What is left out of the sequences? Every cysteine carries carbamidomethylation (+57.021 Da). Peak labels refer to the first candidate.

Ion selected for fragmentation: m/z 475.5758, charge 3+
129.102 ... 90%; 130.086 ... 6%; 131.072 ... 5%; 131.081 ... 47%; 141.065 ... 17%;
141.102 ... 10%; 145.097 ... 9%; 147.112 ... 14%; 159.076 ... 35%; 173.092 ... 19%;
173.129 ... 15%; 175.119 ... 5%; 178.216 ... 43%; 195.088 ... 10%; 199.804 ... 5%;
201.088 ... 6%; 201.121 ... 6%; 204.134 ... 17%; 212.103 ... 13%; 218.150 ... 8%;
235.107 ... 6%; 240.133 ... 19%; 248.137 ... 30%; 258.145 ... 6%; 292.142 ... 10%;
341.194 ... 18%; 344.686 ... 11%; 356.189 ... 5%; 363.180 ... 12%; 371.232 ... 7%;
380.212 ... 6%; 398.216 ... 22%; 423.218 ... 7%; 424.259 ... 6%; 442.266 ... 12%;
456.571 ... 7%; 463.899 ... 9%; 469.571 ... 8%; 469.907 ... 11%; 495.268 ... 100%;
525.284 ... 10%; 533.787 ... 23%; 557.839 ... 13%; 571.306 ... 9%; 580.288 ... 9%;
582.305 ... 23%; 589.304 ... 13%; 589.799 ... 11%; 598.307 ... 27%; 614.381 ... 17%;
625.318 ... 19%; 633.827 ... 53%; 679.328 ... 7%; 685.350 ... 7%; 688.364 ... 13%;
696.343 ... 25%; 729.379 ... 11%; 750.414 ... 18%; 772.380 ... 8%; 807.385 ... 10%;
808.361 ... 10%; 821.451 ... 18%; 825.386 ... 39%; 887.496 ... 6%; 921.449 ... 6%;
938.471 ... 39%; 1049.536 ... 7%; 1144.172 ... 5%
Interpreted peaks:
- y1, 147.112
- y2, 204.134
- y3, 341.194
- y4, 398.216
- y5, 495.268
- y5++, 248.137
- y6, 582.305
- y7, 696.343
- y8, 825.386
- y9, 938.471
- y10++, 533.787
- y11++, 598.307
- y12++, 633.827
- y13+++, 456.571
- b2, 159.076
- b7, 729.379
- y1-H2O, 129.102
- y1-NH3, 130.086
- y8-NH3, 808.361
- y9-NH3, 921.449
- y10-NH3, 1049.536
- y11-H2O++, 589.304
- y11-NH3++, 589.799
- y12-NH3++, 625.318
- b2-H2O, 141.065
- b3-H2O, 212.103
- b7-H2O++, 356.189
- a2, 131.081
- precursor-H2O+++, 469.571
- internal TA-CO, 145.097
- internal TA, 173.092
- internal GH, 195.088
- internal AE, 201.088
- internal EK-H2O, 240.133
- internal EK, 258.145
- internal PGH, 292.142
- internal EKL, 371.232
- internal AEKL, 442.266
- precursor-H2O+++ M+1, 469.907
Best hit: GTAEKLENSPGHGK
Probability correct: 99%
Modified residues: none
Formula: C59H97N19O22
Error: +0.0 ppm
Matched intensity: 73%
Cleavages seen: 13 of 13
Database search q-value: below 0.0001
Neutral mass: 1423.706 Da
Order not fixed by the main ion series: none

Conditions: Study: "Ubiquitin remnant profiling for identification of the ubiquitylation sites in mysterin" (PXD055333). The material is from Homo sapiens. Conditions of this sample: strain: HEK293T; material: cells; genotype: mysterin RING finger and RZ finger mutant (H4014N/H4509A) overexpression; extract: K-ε-GG ubiquitin remnant peptide enrichment. The protease here was trypsin. Recorded with HCD fragmentation (instrument: Orbitrap Fusion Lumos).